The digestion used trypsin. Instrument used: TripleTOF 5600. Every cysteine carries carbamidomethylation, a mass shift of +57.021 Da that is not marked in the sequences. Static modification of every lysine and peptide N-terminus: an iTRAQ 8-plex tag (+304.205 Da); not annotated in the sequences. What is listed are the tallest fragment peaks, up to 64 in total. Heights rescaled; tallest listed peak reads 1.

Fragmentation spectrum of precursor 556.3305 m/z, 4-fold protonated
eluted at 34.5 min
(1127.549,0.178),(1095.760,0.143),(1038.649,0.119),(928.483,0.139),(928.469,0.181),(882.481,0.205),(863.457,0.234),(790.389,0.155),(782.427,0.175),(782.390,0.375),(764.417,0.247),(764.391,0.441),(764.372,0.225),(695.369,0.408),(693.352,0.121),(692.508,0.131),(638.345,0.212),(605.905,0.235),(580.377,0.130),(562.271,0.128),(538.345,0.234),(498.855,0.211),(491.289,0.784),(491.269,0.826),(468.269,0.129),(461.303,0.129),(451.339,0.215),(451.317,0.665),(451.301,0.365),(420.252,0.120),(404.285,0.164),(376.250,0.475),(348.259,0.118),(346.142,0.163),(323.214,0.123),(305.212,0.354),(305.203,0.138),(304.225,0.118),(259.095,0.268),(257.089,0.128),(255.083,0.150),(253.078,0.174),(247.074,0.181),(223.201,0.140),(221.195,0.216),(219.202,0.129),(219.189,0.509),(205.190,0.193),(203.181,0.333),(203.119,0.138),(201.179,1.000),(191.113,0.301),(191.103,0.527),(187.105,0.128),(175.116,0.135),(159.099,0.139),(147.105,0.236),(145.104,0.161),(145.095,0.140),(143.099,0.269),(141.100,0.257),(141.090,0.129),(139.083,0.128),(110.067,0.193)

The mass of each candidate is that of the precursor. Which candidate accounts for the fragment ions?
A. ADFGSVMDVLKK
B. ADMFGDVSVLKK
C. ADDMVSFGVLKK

It is A, ADFGSVMDVLKK. Matching b and y ions: 10 for A, 6 for B and 6 for C.

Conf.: 99%
Fragment annotation: 451.32 = y1 | 498.86 = y3^2+ | 1095.76 = y4 | 605.91 = y5^2+ | 376.25 = b1 | 491.27 = b2 | 638.35 = b3 | 695.37 = b4 | 782.39 = b5 | 1127.55 = b8 | 764.39 = b5-H2O | 863.46 = b6-H2O | 348.26 = a1 | 346.14 = VMD internal | 305.21 = whole tag